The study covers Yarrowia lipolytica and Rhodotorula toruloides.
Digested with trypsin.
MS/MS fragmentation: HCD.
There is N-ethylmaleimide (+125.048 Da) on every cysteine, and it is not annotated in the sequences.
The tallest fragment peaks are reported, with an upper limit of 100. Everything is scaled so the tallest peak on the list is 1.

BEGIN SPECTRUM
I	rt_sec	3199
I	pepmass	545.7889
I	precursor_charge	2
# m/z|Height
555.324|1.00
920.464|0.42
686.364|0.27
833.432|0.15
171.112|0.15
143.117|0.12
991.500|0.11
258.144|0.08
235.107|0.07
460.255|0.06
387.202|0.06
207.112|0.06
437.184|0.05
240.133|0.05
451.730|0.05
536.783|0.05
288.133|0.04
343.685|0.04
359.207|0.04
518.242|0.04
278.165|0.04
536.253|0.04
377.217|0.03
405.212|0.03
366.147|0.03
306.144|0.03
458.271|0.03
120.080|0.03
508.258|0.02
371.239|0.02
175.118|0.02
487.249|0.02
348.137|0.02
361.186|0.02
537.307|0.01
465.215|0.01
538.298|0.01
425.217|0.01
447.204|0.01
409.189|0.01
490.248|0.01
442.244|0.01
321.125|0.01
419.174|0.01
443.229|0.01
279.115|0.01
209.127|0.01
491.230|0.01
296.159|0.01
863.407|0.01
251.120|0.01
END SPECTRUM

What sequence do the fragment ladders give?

Precursor: m/z 545.7889; charge: 2+; neutral mass: 1089.563 Da.

Series: y; read from: C-terminus; start: water plus a proton (19.018):
y1 175.118: +156.100 = R
y3 371.239: +196.121 = tentatively P + V, order unknown
y4 458.271: +87.032 = S
y5 555.324: +97.053 = P
y6 686.364: +131.040 = M
y7 833.432: +147.068 = F
y8 920.464: +87.032 = S
y9 991.500: +71.036 = A
Gap between the last y ion and the whole peptide (MH+): 99.07 = V

b ladder (N-terminus first), start = proton (1.007):
b2 171.112: +170.105 = tentatively A + V, or G + L/I, order unknown
b3 258.144: +87.032 = S
b4 405.212: +147.068 = F
b5 536.253: +131.041 = M

From these steps alone: VASFMPS[196.121 Da]R.

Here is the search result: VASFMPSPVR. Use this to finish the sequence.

PV weighs 196.121, for the gap of 196.121.
Its calculated mass is 1089.564 Da, and the precursor gives 1089.563.

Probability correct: 99%
Marked peaks:
mz,ion
120.080,immonium F
143.117,a2
171.112,b2
175.118,y1
207.112,SF-CO internal
235.107,SF internal
240.133,b3-H2O
251.120,FM-CO internal
258.144,b3
278.165,y5++
279.115,FM internal
288.133,ASF-H2O internal
306.144,ASF internal
343.685,y6++
348.137,SFM-H2O internal
366.147,SFM internal
371.239,y3
377.217,a4
387.202,b4-H2O
405.212,b4
437.184,ASFM internal
451.730,y8-H2O++
458.271,y4
487.249,y9-H2O++
508.258,a5
518.242,b5-H2O
536.253,b5
536.783,precursor-H2O++
537.307,y5-H2O
538.298,y5-NH3
555.324,y5
686.364,y6
833.432,y7
920.464,y8
991.500,y9